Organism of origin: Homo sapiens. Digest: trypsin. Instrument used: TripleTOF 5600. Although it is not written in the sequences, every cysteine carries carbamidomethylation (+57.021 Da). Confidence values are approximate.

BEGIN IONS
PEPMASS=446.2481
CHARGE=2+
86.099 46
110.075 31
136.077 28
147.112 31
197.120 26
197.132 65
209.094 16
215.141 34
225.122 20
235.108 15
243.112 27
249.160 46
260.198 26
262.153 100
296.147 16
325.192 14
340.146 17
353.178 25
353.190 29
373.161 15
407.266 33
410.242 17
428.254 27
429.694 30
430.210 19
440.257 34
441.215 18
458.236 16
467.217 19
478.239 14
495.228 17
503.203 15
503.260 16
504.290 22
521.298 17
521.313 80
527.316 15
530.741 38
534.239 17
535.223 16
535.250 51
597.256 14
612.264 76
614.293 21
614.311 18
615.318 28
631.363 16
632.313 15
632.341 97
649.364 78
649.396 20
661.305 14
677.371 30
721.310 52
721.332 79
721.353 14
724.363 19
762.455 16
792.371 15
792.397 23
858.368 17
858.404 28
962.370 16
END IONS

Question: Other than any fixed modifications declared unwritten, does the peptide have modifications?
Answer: None to report.

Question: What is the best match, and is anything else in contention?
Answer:
1. ELQNFLK, 99%

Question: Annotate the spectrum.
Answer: 147.112 -> y1+, 260.198 -> y2+, 407.266 -> y3+, 521.313 -> y4+, 649.364 -> y5+, 325.192 -> y5++, 762.455 -> y6+, 632.313 -> b5+, 504.290 -> y4-NH3+, 632.341 -> y5-NH3+, 225.122 -> b2-H2O+, 353.178 -> b3-H2O+, 467.217 -> b4-H2O+, 614.293 -> b5-H2O+, 215.141 -> a2+, 503.260 -> int. LQNF, 86.099 -> L/I immonium

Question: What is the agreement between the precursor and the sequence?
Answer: The expected m/z is 446.2504, making the error -5.1 ppm.

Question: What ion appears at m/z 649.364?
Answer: Ion y5+ is the peak at m/z 649.364: the last 5 residues (QNFLK), charge 1+.

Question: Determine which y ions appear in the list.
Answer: y1, y2, y3, y4, y5 and y6.